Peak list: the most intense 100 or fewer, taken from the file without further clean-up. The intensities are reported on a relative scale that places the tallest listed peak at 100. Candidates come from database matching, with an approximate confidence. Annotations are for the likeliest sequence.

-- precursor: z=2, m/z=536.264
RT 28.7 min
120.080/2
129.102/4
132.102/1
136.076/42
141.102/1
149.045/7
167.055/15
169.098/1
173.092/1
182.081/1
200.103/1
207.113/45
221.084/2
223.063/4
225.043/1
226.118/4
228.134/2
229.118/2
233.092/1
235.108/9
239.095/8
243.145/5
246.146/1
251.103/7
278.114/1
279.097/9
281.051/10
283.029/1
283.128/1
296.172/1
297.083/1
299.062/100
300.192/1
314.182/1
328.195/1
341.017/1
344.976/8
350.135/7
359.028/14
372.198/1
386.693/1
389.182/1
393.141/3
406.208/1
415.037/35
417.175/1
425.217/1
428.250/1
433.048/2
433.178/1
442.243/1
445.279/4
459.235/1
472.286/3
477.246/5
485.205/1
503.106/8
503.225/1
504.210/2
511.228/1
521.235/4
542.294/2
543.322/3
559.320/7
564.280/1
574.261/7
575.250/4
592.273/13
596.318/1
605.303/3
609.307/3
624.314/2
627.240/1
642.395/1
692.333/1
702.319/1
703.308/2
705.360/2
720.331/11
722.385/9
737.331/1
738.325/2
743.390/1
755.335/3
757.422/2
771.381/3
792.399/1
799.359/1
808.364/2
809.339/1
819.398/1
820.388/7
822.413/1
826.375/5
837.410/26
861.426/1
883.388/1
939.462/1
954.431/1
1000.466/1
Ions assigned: 136.08 Imm-Y; 207.11 a2; 228.13 y2-H2O; 229.12 y2-NH3; 235.11 b2; 246.15 y2; 314.18 int NKA; 328.20 int KAQ; 350.14 b3; 393.14 int DYN; 406.21 int YNK; 428.25 y4-NH3; 442.24 int NKAQ; 445.28 y4; 477.25 int YNKA; 521.24 int DYNK; 542.29 y5-NH3; 559.32 y5; 627.24 b5; 705.36 y6-NH3; 722.39 y6; 737.33 b6-H2O; 755.34 b6; 808.36 b7-H2O; 809.34 b7-NH3; 819.40 y7-H2O; 820.39 y7-NH3; 826.38 b7; 837.41 y7; 954.43 b8; 1000.47 y8
Matches:
1. AYDYNKAQV (almost certain, 99%)
Mods: none; Molecular formula: C48H70N12O16; Calculated mass: 1070.5033 Da; Bond coverage: 8 of 8; Observed mass: 1070.513 Da; Residues whose order the peaks leave open: none

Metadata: Organism: Homo sapiens. The peptides under study were measured in the absence of a protease digestion step. Instrument for these spectra: Q Exactive.